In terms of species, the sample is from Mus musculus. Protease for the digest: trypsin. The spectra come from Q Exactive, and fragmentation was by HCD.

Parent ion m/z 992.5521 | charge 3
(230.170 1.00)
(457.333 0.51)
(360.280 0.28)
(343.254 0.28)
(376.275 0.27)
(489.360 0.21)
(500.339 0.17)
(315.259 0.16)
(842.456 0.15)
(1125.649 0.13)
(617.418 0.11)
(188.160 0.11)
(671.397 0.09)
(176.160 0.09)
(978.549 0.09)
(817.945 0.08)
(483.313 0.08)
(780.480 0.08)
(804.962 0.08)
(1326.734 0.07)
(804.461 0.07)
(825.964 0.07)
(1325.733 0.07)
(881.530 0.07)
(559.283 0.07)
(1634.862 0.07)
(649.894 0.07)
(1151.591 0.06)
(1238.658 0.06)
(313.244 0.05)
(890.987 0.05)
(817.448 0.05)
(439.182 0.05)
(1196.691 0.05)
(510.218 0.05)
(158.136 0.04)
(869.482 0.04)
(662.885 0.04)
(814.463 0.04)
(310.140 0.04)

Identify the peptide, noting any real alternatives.
(tmt)-LR(cit)PGSGGEK(tmt)PPDEAPFTYQLK(tmt) (fairly high)

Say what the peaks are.
* 376.275 = y1+ +K(tmt)
* 489.360 = y2+ +L
* 617.418 = y3+ +Q
* 780.480 = y4+ +Y
* 881.530 = y5+ +T
* 1125.649 = y7+ +PF
* 1196.691 = y8+ +A
* 1325.733 = y9+ +E
* 1634.862 = y12+ +PPD
* 1238.658 = y19++
* 343.254 = b1+ +(tmt)-L
* 500.339 = b2+ +R(cit)
* 671.397 = b9++
* 825.964 = b12++ +PPD
* 483.313 = b2-NH3+
* 662.885 = b9-NH3++
* 817.448 = b12-NH3++
* 315.259 = a1+
* 310.140 = int(PPD)
* 439.182 = int(PPDE)
* 510.218 = int(PPDEA)
* 230.170 = intact tag
* 817.945 = b12-NH3++ 13C
* 1326.734 = y9+ 13C